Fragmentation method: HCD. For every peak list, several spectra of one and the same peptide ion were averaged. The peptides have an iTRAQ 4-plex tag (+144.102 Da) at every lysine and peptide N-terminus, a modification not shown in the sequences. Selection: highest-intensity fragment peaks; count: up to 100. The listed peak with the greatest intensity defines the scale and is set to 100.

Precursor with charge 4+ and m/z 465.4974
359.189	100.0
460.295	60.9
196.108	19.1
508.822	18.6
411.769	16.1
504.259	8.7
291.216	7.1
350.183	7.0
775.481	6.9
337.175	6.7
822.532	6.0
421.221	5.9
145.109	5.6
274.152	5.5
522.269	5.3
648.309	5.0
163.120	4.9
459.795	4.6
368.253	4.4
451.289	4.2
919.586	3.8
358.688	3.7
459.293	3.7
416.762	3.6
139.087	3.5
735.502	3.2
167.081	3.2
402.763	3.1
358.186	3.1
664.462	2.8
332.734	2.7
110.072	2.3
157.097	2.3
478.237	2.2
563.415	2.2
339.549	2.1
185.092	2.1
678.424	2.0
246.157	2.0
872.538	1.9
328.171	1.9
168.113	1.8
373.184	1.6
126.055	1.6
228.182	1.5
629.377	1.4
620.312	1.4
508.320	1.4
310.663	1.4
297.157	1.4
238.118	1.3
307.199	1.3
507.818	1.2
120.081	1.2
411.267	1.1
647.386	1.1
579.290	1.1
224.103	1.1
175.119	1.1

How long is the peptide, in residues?
The peptide is 13 residues long.

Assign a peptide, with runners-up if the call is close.
- EFTGS[+79.9663]PPPSATKK [firm, 99%]

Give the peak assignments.
120.081 F immonium, 145.109 intact tag, 157.097 int(PS-CO), 167.081 int(PS-H2O), 185.092 int(PS), 246.157 a1, 274.152 b1, 291.216 y1, 307.199 y6(3+), 332.734 y3(2+), 339.549 y7(3+), 368.253 y4(2+), 402.763 y5-H2O(2+), 411.769 y5(2+), 421.221 b2, 451.289 y6-H2O(2+), 460.295 y6(2+), 504.259 b3-H2O, 508.822 y7(2+), 522.269 b3, 563.415 y2, 579.290 b4, 629.377 int(PSATK), 648.309 b5-H3PO4, 664.462 y3, 735.502 y4, 822.532 y5, 919.586 y6